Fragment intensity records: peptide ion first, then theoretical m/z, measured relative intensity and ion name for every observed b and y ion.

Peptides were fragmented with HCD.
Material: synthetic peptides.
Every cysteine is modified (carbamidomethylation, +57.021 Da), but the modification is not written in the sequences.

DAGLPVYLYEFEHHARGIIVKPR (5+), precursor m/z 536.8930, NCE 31
175.119 3 y1
187.071 38 b2
244.093 59 b3
272.172 3 y2
306.713 1 y5^2+
357.177 22 b4
382.912 1 y10^3+
400.267 5 y3
428.598 10 y11^3+
454.230 13 b5
469.817 5 y8^2+
471.613 2 y12^3+
499.335 7 y4
505.335 14 y9^2+
520.635 28 y13^3+
553.298 12 b6
563.650 23 y14^3+
573.865 36 y10^2+
618.004 100 y15^3+
642.394 35 y11^2+
655.699 50 y16^3+
706.915 24 y12^2+
710.053 88 y17^3+
716.361 8 b7
743.076 19 y18^3+
775.427 20 y19^3+
780.450 50 y13^2+
782.525 2 y7
844.971 37 y14^2+
926.502 57 y15^2+
983.044 12 y16^2+
1064.576 9 y17^2+
1146.722 2 y10

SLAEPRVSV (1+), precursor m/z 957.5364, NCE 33
201.123 5 b2
272.160 7 b3
401.203 3 b4
557.341 100 y5
654.357 11 b6
686.383 1 y6
753.425 3 b7
757.420 1 y7
840.457 3 b8

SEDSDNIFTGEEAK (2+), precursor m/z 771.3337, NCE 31
147.113 6 y1
217.082 37 b2
218.150 11 y2
332.109 19 b3
347.193 9 y3
419.141 4 b4
476.235 4 y4
533.257 28 y5
534.168 7 b5
634.304 42 y6
648.211 8 b6
761.295 11 b7
781.373 100 y7
894.457 21 y8
1008.500 18 y9
1123.527 14 y10
1210.559 15 y11
1325.586 22 y12

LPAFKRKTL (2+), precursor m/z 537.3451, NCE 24
132.102 4 y1
211.144 7 b2
233.150 3 y2
282.181 2 b3
421.274 5 b7^2+
432.277 12 y7^2+
471.798 12 b8^2+
480.803 100 y8^2+
517.346 4 y4
645.441 8 y5
792.509 8 y6
863.546 19 y7
960.599 4 y8

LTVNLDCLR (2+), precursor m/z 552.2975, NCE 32
175.119 9 y1
215.139 35 b2
288.203 3 y2
395.697 2 y6^2+
428.250 4 b4
445.232 2 y7^2+
448.234 28 y3
541.334 1 b5
563.261 45 y4
676.345 40 y5
790.388 100 y6
889.456 70 y7
990.504 20 y8